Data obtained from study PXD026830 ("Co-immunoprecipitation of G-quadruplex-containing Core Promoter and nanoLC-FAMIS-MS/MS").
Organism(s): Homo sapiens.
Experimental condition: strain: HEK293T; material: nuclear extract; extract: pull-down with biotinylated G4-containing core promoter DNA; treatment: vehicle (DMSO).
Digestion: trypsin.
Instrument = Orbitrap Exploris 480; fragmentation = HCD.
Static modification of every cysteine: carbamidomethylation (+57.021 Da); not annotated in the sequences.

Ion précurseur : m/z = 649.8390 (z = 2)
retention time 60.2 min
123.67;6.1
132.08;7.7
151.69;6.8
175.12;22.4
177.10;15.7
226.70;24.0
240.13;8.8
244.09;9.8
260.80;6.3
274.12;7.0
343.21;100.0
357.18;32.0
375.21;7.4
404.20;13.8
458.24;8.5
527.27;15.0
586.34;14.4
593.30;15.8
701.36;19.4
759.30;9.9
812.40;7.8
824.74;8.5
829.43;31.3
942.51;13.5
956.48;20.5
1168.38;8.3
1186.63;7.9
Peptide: LDQLQDKDPAR [0.99]
Mods: none; Calculated monoisotopic mass: 1297.6626 Da; Bonds covered: 9 of 10; Organism: Homo sapiens; Stretches of unproven order: D2-Q3
Fragment annotation: 343.21 -> y3, 357.18 -> b3, 829.43 -> y7, 175.12 -> y1, 956.48 -> b8, 701.36 -> y6, 593.30 -> y10(2+), 527.27 -> b9(2+), 586.34 -> y5, 942.51 -> y8, 244.09 -> int. DQ, 458.24 -> y4, 812.40 -> y7-17